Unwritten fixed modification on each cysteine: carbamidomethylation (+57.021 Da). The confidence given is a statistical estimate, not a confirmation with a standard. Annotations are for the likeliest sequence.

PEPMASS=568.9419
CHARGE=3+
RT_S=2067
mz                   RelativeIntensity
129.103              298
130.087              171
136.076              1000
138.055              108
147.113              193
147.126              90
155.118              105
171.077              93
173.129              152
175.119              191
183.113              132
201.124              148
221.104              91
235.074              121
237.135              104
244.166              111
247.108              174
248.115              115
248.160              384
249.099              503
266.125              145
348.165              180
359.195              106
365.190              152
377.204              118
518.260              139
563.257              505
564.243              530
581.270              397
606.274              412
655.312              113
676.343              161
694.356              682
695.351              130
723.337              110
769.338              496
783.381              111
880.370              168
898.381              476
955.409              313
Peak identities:
147.11	y1 +K
248.16	y2 +T
377.20	y3 +E
606.27	y5 +S(fo)N
769.34	y6 +Y
898.38	y7 +E
266.13	b2 +QH
365.19	b3 +V
581.27	b5 +TD
694.36	b6 +L
129.10	y1-H2O
130.09	y1-NH3
359.20	y3-H2O
880.37	y7-H2O
248.12	b2-H2O
249.10	b2-NH3
348.17	b3-NH3
564.24	b5-NH3
676.34	b6-H2O
173.13	int. VT-CO
183.11	int. VT-H2O
201.12	int. VT
237.14	int. HV
136.08	imm Y
Matches:
  QHVTDLLEYS(fo)NETK (fairly high)
PTMs: formylation on S10
Molecular formula: C73H113N19O28
Mass error: +2.1 ppm
Explained intensity: 74%
Protein match: Ribosomal protein (SMACR_06705, A0A8S8ZX73)
Position in protein: 11-24
Organism: Sordaria macrospora
Order taken from the database: Q1-H2, T4-D5, S10-N11

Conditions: Source organism: Sordaria macrospora. Experimental condition: genotype: wild type; medium: SWG medium. The protease here was trypsin. How were the spectra acquired? On Q Exactive HF, using HCD.